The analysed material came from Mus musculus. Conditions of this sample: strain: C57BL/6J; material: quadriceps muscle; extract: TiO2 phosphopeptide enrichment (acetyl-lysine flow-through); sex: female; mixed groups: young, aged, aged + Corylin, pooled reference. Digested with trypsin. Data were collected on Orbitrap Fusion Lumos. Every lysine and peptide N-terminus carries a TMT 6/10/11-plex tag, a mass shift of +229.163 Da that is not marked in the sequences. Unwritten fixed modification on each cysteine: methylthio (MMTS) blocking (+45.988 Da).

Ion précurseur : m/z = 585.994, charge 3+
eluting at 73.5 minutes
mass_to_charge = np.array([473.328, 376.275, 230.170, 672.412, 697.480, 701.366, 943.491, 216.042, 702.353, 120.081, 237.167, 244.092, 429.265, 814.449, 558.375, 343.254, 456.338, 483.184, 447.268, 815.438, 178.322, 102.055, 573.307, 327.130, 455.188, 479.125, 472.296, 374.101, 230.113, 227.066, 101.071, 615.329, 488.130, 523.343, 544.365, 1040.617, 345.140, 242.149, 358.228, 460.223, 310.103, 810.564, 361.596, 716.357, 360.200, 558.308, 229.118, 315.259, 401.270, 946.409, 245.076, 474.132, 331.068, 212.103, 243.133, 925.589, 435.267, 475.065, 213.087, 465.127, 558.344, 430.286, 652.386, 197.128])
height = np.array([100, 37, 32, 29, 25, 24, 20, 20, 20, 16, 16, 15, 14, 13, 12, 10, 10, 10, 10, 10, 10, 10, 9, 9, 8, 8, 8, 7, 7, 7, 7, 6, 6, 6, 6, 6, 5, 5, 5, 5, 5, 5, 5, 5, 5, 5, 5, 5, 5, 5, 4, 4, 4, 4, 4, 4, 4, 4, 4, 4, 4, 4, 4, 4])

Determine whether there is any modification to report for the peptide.
Yes. To be listed: phosphorylation on Y8.

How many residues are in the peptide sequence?
It has 10 residues.

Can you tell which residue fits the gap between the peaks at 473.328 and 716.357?
Gap of 243.029 observed, consistent with residue mass 243.030 for tyrosine (Y) with phosphorylation.

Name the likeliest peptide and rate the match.
- IIQLLDDY(ph)PK 99%

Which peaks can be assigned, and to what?
y2 at 473.328 | y1 at 376.275 | intact tag at 230.170 | b4 at 697.480 | Y(ph) immonium at 216.042 | y2(2+) at 237.167 | b1 at 343.254 | b2 at 456.338 | Q immonium at 101.071 | b7 at 1040.617 | b5 at 810.564 | y3 at 716.357 | a1 at 315.259 | y5 at 946.409 | b6 at 925.589

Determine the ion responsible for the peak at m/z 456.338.
The m/z 456.338 peak is b2, meaning the first 2 residues (II), charge 1+.

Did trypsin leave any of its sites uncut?
The peptide contains none.

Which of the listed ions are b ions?
b1, b2, b4, b5, b6 and b7.